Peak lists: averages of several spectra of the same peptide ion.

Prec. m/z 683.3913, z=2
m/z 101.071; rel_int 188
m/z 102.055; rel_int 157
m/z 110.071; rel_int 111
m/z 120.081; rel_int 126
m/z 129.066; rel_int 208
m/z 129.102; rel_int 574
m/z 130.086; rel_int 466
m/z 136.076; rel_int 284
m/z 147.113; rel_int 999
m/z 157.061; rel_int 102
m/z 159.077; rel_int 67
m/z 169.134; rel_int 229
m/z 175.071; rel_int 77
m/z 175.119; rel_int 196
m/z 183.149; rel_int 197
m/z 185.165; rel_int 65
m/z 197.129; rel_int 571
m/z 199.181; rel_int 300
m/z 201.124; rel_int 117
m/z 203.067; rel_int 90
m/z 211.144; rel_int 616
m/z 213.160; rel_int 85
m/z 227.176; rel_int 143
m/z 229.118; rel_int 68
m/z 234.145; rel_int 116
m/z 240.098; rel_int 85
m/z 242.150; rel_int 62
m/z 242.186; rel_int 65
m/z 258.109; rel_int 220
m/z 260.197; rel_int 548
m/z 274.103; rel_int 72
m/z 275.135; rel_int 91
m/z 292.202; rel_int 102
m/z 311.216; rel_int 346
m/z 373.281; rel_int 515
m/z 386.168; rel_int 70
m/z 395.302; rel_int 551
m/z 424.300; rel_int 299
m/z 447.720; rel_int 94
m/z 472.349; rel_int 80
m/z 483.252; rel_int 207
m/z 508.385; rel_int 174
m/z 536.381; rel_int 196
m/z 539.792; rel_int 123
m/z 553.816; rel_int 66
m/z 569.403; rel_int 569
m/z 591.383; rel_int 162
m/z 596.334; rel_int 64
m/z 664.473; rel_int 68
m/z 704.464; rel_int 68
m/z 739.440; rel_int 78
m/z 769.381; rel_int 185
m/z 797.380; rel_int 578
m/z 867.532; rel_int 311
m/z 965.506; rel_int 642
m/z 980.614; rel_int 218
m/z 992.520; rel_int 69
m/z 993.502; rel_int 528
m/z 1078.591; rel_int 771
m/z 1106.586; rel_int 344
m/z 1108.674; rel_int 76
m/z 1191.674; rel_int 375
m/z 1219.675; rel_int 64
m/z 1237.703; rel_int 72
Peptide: GAEQIYIPVLIK and a sodium ion in place of a proton (+21.982 Da), position not fixed by the fragments, near certain
Source protein: Tryptophanase (tnaA, P0A853) | Residues: 104-115 | Protein's organism: Escherichia coli
What each peak is:
147.11	y1 +K
260.20	y2 +I
373.28	y3 +L
472.35	y4 +V
569.40	y5 +P
129.07	b2 +GA
797.38	b7
993.50	b9 +PV
1106.59	b10 +L
1219.68	b11 +I
129.10	y1-H2O
130.09	y1-NH3
242.19	y2-H2O
101.07	a2
769.38	a7
965.51	a9
1078.59	a10
1191.67	a11
136.08	imm(Y)

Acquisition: Organism(s): Escherichia coli. Fragmentation = HCD.